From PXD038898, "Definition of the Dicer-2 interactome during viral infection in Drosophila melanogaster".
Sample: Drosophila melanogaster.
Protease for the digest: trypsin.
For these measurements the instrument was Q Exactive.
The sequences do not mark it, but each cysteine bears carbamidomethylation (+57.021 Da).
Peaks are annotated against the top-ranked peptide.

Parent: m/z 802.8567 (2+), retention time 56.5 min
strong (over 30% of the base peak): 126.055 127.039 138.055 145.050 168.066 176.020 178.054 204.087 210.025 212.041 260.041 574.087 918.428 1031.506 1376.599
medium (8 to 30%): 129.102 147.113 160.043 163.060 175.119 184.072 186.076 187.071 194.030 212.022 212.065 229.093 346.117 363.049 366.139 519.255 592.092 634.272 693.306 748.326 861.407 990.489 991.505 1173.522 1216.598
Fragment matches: y(1) +R at 175.119; y(4) +ETN at 519.255; y(5) +D at 634.272; y(6) +N at 748.326; y(7) +L at 861.407; y(8) +G at 918.428; y(9) +L at 1031.506; y(11) +GQ at 1216.598; y(12) +C at 1376.599; b(2) +NN at 229.093; b(2)-17 at 212.065; int(CGQ) at 346.117
Matches: {"NNCGQLGLNDETNR": "99%"}
Formula: C61H101N23O26S
Bond coverage: 9 of 13
From protein: HECT and RLD domain containing E3 ubiquitin ligase 4, isoform C (Herc4, E8NHA2)
Position in protein: 230-243
Neutral mass: 1603.699 Da